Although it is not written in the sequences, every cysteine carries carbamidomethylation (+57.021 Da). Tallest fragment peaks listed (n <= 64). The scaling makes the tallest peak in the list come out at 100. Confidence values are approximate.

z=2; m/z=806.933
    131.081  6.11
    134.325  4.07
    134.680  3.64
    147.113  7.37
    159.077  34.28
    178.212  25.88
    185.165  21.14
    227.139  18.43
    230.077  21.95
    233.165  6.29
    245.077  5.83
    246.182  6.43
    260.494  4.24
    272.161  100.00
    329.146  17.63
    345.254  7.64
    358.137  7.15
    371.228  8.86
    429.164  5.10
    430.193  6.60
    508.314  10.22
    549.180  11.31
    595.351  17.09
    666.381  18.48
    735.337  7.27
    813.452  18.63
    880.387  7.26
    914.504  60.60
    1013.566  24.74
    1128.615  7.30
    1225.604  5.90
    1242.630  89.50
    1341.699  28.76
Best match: SALVN[Deamidated]NVTFASYVVK (prob. 55%); alternatively SALVNN[Deamidated]VTFASYVVK (prob. 40%)
What each peak is for the leading candidate: 131.081: a2; 147.113: y1; 159.077: b2; 230.077: int(N[Deamidated]N); 246.182: y2; 272.161: b3; 329.146: int(VN[Deamidated]N); 345.254: y3; 371.228: b4; 430.193: int(N[Deamidated]NVT); 508.314: y4; 595.351: y5; 666.381: y6; 813.452: y7; 914.504: y8; 1013.566: y9; 1225.604: y11-NH3; 1242.630: y11; 1341.699: y12

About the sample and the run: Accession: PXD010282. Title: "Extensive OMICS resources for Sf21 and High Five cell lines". Species in the dataset: Spodoptera frugiperda and Trichoplusia ni. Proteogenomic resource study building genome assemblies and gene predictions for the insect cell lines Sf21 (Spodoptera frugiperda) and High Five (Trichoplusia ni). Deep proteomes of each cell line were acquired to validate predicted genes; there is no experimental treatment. Sample details: strain: High Five; material: cells; extract: tryptic peptides, high pH reversed-phase prefractionated; method: MaxQuant Andromeda peak list, HCD FTMS. Protease: trypsin. Fragment m/z values are singly charged equivalents where a charge could be assigned, and as recorded otherwise.